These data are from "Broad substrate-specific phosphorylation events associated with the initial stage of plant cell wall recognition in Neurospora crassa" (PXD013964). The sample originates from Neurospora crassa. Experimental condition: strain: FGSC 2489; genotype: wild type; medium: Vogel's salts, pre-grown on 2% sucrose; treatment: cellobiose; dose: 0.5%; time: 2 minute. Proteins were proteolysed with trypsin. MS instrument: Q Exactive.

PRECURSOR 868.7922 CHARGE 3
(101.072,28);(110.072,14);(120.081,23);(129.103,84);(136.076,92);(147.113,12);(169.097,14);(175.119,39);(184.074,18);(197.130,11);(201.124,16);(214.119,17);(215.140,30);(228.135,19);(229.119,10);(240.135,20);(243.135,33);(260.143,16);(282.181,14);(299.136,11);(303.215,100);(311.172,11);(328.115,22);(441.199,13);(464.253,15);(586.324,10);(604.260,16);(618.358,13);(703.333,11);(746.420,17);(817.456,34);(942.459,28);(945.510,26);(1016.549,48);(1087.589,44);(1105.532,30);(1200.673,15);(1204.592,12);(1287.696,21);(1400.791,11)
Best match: ELMKPDDIYVLSLAAQAQSLDKR
Confidence: very strong, 99%
PTMs: none; Formula: C114H190N30O37S; Theoretical neutral mass: 2603.3629 Da; Precursor error: -3.1 ppm; Share of listed intensity explained: 73%; Backbone bonds with an ion: 14 of 22; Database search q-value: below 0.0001; From protein: Methylthioribulose-1-phosphate dehydratase (mde-1, Q7SF46); Organism: Neurospora crassa; Observed mass: 2603.355 Da
Marked peaks:
(101.072,28) Imm-Q;(110.072,14) ?;(120.081,23) ?;(129.103,84) ?;(136.076,92) Imm-Y;(147.113,12) ?;(169.097,14) ?;(175.119,39) y1;(184.074,18) ?;(197.130,11) ?;(201.124,16) internal LS;(214.119,17) ?;(215.140,30) a2;(228.135,19) ?;(229.119,10) internal DI;(240.135,20) ?;(243.135,33) b2;(260.143,16) internal MK;(282.181,14) ?;(299.136,11) ?;(303.215,100) y2;(311.172,11) ?;(328.115,22) internal PDD;(441.199,13) internal PDDI;(464.253,15) y8-H2O²⁺;(586.324,10) ?;(604.260,16) internal PDDIY;(618.358,13) y5;(703.333,11) internal PDDIYV;(746.420,17) y6;(817.456,34) y7;(942.459,28) b8;(945.510,26) y8;(1016.549,48) y9;(1087.589,44) y10;(1105.532,30) b9;(1200.673,15) y11;(1204.592,12) b10;(1287.696,21) y12;(1400.791,11) y13